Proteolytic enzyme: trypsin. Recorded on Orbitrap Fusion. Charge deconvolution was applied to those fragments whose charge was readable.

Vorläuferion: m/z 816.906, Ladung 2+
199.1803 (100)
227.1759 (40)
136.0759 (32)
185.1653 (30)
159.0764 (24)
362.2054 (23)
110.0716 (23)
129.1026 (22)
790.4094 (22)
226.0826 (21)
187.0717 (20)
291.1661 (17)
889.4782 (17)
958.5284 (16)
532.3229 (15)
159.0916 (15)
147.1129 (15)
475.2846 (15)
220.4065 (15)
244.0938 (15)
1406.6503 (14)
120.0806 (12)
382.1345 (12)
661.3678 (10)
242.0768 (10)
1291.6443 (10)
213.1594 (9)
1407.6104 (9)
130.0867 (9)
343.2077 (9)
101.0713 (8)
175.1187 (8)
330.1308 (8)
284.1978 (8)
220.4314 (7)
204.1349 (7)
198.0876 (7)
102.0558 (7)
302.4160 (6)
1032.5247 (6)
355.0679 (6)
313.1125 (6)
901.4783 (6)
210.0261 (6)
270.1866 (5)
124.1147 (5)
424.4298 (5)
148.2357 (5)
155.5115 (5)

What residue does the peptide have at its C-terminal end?
The residue is lysine (K).

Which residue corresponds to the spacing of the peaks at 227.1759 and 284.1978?
The spacing comes out at 57.0219. That corresponds to glycine (G), residue mass 57.0215.

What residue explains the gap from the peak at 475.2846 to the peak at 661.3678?
The gap comes to 186.0832. The residue that fits is tryptophan (W), residue mass 186.0793.

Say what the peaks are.
199.18 = a2, 227.18 = b2, 159.08 = internal AS, 362.21 = y4, 129.10 = y1-H2O, 790.41 = y7, 291.17 = y3, 889.48 = y8, 159.09 = W immonium, 147.11 = y1, 475.28 = y5, 1406.65 = y13, 661.37 = y6, 130.09 = y1-NH3, 284.20 = b3, 204.13 = y2, 102.06 = E immonium

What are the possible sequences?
{"LIGC[Carbamidomethyl]DNAVEWIASGK": "99%"}

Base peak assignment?
What appears at m/z 199.1803 is a2, namely the first 2 residues (LI), charge 1+, minus CO.

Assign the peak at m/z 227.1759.
The ion b2 accounts for m/z 227.1759: the first 2 residues (LI), charge 1+.